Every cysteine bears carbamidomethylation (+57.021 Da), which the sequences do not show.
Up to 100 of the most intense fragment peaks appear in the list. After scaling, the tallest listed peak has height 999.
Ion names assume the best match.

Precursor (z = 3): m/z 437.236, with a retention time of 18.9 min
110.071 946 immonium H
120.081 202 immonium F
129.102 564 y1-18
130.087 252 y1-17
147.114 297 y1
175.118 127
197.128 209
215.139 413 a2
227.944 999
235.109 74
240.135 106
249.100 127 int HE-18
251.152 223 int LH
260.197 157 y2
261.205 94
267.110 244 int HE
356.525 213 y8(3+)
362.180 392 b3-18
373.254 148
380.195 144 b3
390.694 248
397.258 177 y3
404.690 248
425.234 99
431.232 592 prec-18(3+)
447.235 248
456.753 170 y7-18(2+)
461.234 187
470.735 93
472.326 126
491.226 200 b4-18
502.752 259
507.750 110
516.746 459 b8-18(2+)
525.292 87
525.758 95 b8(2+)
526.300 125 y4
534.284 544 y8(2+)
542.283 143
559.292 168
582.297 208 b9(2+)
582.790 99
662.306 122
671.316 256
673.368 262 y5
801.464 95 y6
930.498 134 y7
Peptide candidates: {"ELHEKFEHLK": "99%"}
PTMs: none; Elemental formula: C60H92N16O17; Theoretical neutral mass: 1308.6826 Da; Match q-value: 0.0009; Observed mass: 1308.686 Da; Stretches of unproven order: E1-L2

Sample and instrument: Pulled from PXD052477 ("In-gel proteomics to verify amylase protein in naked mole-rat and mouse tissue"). Species listed for the study: Mus musculus and Heterocephalus glaber. Sample details: extract: in-gel tryptic digest. Proteins were proteolysed with trypsin. Fragment spectra were generated by HCD and measured on Orbitrap Exploris 480.